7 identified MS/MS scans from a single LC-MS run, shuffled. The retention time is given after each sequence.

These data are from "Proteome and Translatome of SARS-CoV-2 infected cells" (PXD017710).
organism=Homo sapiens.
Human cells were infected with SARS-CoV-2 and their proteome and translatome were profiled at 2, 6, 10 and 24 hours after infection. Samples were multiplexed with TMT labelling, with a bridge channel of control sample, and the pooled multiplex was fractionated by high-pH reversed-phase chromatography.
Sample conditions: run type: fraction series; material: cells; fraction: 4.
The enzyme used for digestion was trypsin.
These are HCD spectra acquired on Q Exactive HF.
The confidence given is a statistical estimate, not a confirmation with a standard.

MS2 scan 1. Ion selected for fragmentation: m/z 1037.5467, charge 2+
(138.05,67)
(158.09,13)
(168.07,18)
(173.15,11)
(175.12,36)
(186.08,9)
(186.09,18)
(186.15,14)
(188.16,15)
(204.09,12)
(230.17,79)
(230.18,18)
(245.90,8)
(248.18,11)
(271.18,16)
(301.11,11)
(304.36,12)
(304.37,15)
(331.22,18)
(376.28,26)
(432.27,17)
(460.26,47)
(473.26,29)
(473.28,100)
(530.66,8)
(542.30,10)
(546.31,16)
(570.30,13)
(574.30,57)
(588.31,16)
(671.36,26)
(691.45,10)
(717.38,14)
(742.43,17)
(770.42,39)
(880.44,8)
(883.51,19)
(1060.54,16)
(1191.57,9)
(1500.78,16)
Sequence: (+229.16)-TENPVIMGLSSQN(+0.98)GQLR
Certainty: 0.98
Assignments: y1-NH3 (158.09), y1 (175.12), internal-GQ (186.09), intact tag (230.17), y2-NH3 (271.18), internal-QN(+0.98)G (301.11), b1 (331.22), a2 (432.27), b2 (460.26), y4 (473.28), a3 (546.31), b3 (574.30), y5 (588.31), b4 (671.36), a5 (742.43), b5 (770.42), b6 (883.51), y10 (1060.54), y11 (1191.57), y14 (1500.78)
Retention time: 84.1 min

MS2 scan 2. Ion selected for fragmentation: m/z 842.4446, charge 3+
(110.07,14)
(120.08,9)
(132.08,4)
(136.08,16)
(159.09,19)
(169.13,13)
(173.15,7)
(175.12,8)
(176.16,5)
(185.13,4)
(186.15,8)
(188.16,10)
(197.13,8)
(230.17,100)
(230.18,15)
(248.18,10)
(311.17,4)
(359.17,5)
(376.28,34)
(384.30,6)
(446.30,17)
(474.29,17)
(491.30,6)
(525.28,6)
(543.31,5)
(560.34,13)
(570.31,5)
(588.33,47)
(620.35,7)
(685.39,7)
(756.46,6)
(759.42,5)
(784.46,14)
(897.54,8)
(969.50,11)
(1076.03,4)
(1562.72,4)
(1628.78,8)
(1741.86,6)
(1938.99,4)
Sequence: (+229.16)-PFNPVLGETYEC(+57.02)IREDK(+229.16)
Certainty: 0.99
Assignments: imm. F (120.08), imm. Y (136.08), internal-PV-CO (169.13), internal-PV (197.13), intact tag (230.17), internal-NPV (311.17), internal-FNP (359.17), y1 (376.28), a2 (446.30), b2 (474.29), y2 (491.30), y6++ (525.28), a3 (560.34), b3 (588.33), y3 (620.35), b4 (685.39), a5 (756.46), y4-NH3 (759.42), b5 (784.46), b6 (897.54), y14++ (969.50), y11 (1628.78), y12 (1741.86)
Retention time: 99.5 min

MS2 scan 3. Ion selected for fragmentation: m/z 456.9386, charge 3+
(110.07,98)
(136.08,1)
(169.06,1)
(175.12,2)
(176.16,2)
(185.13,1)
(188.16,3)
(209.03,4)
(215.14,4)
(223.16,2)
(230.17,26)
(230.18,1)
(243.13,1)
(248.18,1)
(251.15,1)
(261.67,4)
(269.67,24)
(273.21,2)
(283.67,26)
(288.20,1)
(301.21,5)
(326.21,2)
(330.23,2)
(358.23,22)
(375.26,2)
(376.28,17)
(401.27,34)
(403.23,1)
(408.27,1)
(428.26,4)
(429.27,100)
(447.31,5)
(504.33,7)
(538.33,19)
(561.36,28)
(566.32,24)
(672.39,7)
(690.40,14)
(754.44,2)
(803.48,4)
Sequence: (+229.16)-AGAHLQ(+0.98)GGAK(+229.16)
Certainty: 0.99
Assignments: imm. H (110.07), internal-LQ(+0.98)-CO (215.14), internal-HL-CO (223.16), intact tag (230.17), internal-LQ(+0.98) (243.13), internal-HL (251.15), a1 (273.21), b4++ (283.67), b1 (301.21), a2 (330.23), b2 (358.23), y1 (376.28), a3 (401.27), b3 (429.27), y2 (447.31), y3 (504.33), a4 (538.33), y4 (561.36), b4 (566.32), y5 (690.40), y6 (803.48)
Retention time: 16.5 min

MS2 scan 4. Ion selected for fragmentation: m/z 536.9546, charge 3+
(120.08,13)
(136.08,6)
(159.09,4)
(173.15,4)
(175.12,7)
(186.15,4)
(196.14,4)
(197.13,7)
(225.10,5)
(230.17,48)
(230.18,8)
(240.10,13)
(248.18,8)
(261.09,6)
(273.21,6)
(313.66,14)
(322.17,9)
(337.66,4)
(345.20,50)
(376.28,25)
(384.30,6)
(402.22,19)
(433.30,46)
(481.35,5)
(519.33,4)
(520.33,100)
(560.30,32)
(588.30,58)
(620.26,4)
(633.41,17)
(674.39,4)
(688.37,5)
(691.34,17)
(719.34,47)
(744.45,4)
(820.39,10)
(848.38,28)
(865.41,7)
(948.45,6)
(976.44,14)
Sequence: (+229.16)-N(+0.98)GWMEQISGK(+229.16)
Certainty: 0.99
Assignments: imm. W (159.09), intact tag (230.17), internal-ME (261.09), b1 (345.20), y1 (376.28), b2 (402.22), y2 (433.30), y3 (520.33), a3 (560.30), b3 (588.30), y4 (633.41), a4 (691.34), b4 (719.34), y5-NH3 (744.45), a5 (820.39), b5 (848.38), a6 (948.45), b6 (976.44)
Retention time: 84.1 min

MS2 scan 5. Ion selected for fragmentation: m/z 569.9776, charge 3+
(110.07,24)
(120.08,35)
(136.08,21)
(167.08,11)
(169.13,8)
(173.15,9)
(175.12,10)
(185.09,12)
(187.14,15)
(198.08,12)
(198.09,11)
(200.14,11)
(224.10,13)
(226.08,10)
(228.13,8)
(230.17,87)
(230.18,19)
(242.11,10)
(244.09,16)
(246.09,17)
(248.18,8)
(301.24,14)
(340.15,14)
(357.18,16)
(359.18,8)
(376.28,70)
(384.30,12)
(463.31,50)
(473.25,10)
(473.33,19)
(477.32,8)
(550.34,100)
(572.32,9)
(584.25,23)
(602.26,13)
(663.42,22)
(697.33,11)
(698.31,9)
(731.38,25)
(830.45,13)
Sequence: QDLMNIAGTTLSSK(+229.16)
Certainty: 0.99
Assignments: internal-NI-CO (200.14), b2-H2O (226.08), internal-NI (228.13), intact tag (230.17), b2 (244.09), internal-MN (246.09), b3-NH3 (340.15), b3 (357.18), internal-LMN (359.18), y1 (376.28), y2 (463.31), y3 (550.34), b5-H2O (584.25), b5 (602.26), y4 (663.42), b6-H2O (697.33), b6-NH3 (698.31)
Retention time: 86.7 min

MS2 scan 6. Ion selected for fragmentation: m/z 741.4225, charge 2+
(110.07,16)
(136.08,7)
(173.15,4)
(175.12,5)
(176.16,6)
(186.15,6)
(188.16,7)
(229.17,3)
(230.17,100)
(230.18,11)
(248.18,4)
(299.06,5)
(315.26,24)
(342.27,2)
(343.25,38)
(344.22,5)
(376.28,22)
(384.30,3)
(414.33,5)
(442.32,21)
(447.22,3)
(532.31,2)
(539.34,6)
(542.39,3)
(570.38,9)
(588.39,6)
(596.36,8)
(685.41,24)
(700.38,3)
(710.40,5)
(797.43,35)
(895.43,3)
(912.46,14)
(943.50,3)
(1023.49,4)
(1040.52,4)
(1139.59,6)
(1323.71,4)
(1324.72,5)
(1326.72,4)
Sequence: (+229.16)-IVQN(+0.98)SNGYK(+229.16)
Certainty: 0.99
Assignments: imm. Y (136.08), intact tag (230.17), a1 (315.26), b1 (343.25), y1 (376.28), a2 (414.33), b2 (442.32), y2 (539.34), a3 (542.39), b3 (570.38), y3 (596.36), b4 (685.41), y4 (710.40), y5 (797.43), y6-NH3 (895.43), y6 (912.46), b7 (943.50), y7-NH3 (1023.49), y7 (1040.52), y8 (1139.59)
Retention time: 43.2 min

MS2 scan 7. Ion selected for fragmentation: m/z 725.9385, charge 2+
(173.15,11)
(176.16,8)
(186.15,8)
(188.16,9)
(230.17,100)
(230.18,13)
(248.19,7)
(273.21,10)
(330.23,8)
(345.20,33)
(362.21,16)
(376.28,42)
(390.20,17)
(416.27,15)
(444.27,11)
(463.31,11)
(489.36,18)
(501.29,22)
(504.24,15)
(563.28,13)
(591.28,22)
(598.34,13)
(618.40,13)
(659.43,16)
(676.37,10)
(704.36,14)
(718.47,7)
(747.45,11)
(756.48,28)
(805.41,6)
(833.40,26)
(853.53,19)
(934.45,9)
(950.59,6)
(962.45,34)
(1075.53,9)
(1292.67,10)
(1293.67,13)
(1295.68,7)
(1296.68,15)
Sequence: (+229.16)-DVGPPPPVSK(+229.16)
Certainty: 0.99
Assignments: intact tag (230.17), b1 (345.20), y1 (376.28), a2 (416.27), b2 (444.27), y2 (463.31), b3 (501.29), b4 (598.34), y4 (659.43), y5 (756.48), y6 (853.53), y7 (950.59)
Retention time: 51.3 min